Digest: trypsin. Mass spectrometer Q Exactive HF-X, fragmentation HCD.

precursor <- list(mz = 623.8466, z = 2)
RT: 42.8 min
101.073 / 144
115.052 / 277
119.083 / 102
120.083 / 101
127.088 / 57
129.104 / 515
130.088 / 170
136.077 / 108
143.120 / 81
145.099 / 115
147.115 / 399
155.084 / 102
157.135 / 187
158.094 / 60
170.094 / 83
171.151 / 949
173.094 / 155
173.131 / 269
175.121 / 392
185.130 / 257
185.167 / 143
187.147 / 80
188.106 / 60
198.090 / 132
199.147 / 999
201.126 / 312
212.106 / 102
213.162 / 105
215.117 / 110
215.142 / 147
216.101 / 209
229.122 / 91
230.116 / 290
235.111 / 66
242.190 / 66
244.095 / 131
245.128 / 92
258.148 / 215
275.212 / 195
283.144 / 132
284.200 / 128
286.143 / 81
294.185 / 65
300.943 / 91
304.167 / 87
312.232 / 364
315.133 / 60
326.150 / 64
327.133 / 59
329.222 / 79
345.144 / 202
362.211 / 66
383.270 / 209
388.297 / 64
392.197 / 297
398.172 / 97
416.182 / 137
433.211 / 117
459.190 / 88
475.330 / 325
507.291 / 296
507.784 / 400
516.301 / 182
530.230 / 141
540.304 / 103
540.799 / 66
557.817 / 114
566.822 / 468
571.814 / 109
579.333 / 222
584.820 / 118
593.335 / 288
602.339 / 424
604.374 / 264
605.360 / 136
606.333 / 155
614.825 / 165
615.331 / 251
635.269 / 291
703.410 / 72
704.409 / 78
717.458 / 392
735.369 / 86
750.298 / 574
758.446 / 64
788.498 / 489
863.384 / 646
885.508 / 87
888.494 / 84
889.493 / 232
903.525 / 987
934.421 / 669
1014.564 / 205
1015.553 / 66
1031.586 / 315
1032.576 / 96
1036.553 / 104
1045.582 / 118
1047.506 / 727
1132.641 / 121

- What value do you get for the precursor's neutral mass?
  Result 1245.679 Da; calc: (m/z − 1.00728) × 2.

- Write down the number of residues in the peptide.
  Residue count: 11.

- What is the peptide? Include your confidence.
  [Carbamyl]-ATQDALESLKK
Confidence in the match: strong, 90%
Runners-up: nothing close

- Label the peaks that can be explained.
  immonium Q (101.073), b_1 (115.052), y_1-H2O (129.104), y_1-NH3 (130.088), y_1 (147.115), a_2 (188.106), b_2-H2O (198.090), b_2 (216.101), y_2 (275.212), internal-QDA (315.133), b_3-H2O (326.150), b_3-NH3 (327.133), internal-SLK (329.222), internal-TQD (345.144), y_3 (388.297), internal-TQDA (416.182), b_4 (459.190), y_4 (475.330), y_9-H2O++ (507.291), y_9-NH3++ (507.784), y_9++ (516.301), b_5 (530.230), y_10-H2O++ (557.817), y_10++ (566.822), y_5 (604.374), precursor-NH3++ (615.331), y_6 (717.458), y_7 (788.498), y_8-H2O (885.508), y_8 (903.525), y_9-NH3 (1014.564), y_9 (1031.586), y_10 (1132.641)

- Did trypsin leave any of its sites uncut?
  Missed cleavages: 1; C-terminal to K10.

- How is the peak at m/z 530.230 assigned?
  That peak, m/z 530.230, is b_5: the first 5 residues (ATQDA), charge 1+.

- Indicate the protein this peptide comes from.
  Chaperone protein DnaK (dnaK, A0AB35FWL2, Leuconostoc gelidum), residues 535 to 545.

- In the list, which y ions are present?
  y1, y2, y3, y4, y5, y6, y7, y8, y9 and y10.